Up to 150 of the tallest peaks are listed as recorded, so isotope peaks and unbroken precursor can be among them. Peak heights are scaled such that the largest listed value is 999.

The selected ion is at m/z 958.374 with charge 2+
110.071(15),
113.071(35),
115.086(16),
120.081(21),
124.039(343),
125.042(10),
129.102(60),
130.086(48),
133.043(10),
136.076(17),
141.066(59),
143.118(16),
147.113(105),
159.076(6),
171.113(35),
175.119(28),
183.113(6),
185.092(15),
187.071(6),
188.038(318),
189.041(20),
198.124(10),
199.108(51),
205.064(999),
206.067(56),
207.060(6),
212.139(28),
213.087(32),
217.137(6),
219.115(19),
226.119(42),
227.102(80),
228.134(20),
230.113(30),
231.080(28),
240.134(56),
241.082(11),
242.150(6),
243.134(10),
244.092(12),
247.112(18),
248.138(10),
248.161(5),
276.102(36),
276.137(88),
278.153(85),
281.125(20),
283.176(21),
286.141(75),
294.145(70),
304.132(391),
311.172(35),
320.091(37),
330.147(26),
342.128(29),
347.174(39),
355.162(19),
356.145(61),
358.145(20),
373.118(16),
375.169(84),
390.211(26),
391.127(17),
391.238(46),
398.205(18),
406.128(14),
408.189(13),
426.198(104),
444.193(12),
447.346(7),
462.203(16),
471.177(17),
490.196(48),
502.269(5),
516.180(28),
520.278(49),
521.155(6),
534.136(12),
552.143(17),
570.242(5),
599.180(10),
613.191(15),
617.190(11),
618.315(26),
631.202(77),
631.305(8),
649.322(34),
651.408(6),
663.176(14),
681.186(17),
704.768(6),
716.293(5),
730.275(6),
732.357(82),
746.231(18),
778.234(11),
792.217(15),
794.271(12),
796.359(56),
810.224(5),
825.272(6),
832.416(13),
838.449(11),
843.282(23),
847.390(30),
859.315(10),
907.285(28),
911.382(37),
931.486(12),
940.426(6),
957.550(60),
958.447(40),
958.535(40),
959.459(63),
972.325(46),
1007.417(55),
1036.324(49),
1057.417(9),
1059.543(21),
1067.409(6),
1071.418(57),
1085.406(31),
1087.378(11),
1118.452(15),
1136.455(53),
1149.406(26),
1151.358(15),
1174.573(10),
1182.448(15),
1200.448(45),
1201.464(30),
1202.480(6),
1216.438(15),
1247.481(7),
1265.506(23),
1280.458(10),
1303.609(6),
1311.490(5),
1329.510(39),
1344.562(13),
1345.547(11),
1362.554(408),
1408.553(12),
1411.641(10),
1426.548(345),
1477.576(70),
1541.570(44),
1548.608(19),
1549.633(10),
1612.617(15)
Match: GM(ox)VADPEEC(cam)DM(ox)EELMK (very high)
Formula: C75H122N18O32S4 | Matched intensity: 66% | Order taken from the database: G1-M2
Peaks accounted for:
y1-H2O	129.102
y1-NH3	130.086
imm C(cam)	133.043
b2-CH4SO	141.066
int VA-CO	143.118
y1	147.113
int AD-CO	159.076
int VA	171.113
int DP-CO	185.092
int AD	187.071
int PE-CO	199.108
b2	205.064
b2 iso1	206.067
int DP	213.087
int M(ox)V-CO	219.115
int PE	227.102
b3-CH4SO	240.134
int EL	243.134
int M(ox)V	247.112
a3	276.137
y2	278.153
int VAD	286.141
b3	304.132
b4-CH4SO	311.172
int DPE	342.128
a4	347.174
int PEE	356.145
b4	375.169
y3	391.238
int M(ox)EE	406.128
b5-CH4SO	426.198
a5	462.203
b5	490.196
y4-H2O	502.269
y4	520.278
int DM(ox)EE	521.155
int EC(cam)DM(ox)	552.143
int PEEC(cam)D	631.202
y5-H2O	631.305
y5	649.322
y11-H2O(2+)	704.768
b7	716.293
y6-CH4SO	732.357
int PEEC(cam)DM(ox)	778.234
y6	796.359
y7-CH4SO	847.390
y7	911.382
y8-CH4SO	1007.417
y8	1071.418
y9-CH4SO	1136.455
y9-H2O	1182.448
y9	1200.448
y10-CH4SO	1265.506
y10-H2O	1311.490
y10	1329.510
y11-CH4SO	1362.554
y11-H2O	1408.553
y11	1426.548
y12-CH4SO	1477.576
y12	1541.570
y13	1612.617

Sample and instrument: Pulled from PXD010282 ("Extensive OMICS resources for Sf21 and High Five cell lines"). The study's record names Spodoptera frugiperda and Trichoplusia ni. Conditions of this sample: strain: Sf21; material: cells; extract: tryptic peptides, high pH reversed-phase prefractionated; method: MaxQuant Andromeda peak list, HCD FTMS. Proteolysis was carried out with trypsin. Where isotope peaks gave a fragment's charge, it was converted to its singly charged m/z.